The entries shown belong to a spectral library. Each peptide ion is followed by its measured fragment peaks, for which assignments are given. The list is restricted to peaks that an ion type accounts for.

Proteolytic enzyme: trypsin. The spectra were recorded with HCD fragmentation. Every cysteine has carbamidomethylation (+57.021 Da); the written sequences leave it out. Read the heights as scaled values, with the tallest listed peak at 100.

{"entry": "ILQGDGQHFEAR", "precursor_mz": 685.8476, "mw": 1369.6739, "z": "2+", "MZ": [101.071,110.072,120.081,175.119,199.181,227.175,242.150,246.157,299.171,375.198,522.270,563.756,564.250,572.763,629.305,659.328,677.327,844.406,959.431,1016.453,1127.488,1144.517,1257.594], "RelativeIntensity": [61,56,12,45,100,25,15,57,13,23,27,51,84,21,30,31,15,41,13,79,14,53,15], "ann": ["Imm-Q","Imm-H","Imm-F","y1","a2","b2","int LQ","y2","int LQG","y3","y4","y10-H2O(2+)","y10-NH3(2+)","y10(2+)","y11(2+)","y5","parent-NH3(2+)","y7","y8","y9","y10-NH3","y10","y11"]}
Match confidence: confident, 99%

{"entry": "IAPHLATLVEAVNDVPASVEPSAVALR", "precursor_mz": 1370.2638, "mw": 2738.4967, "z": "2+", "MZ": [207.124,235.118,348.202,391.244,419.242,504.332,532.323,603.357,633.371,686.399,704.410,713.431,799.479,817.495,842.465,916.565,1045.607,1046.614,1116.643,1196.666,1215.708,1278.196,1278.716,1295.735,1361.743,1444.783,1524.799,1543.833,1623.875,1694.900,1823.968,1923.024,1924.031,2036.125,2137.161,2208.179], "RelativeIntensity": [11,41,17,19,39,17,42,17,22,15,26,60,24,23,12,29,18,18,29,100,19,14,37,54,14,16,51,32,33,34,45,31,42,22,19,27], "ann": ["int PH-CO","int PH","int PHL","a4","b4","a5","b5","b6","int PHLATL","b7-H2O","b7","y7","b8-H2O","b8","y8","b9","b10","b10 13C","b11","y12","b12","y25(2+)","y13-NH3","y13","parent-NH3(2+)","b14","y15","b15","y16","y17","y18","y19","y19 13C","y20","y21","y22"]}
Match confidence: confident, 99%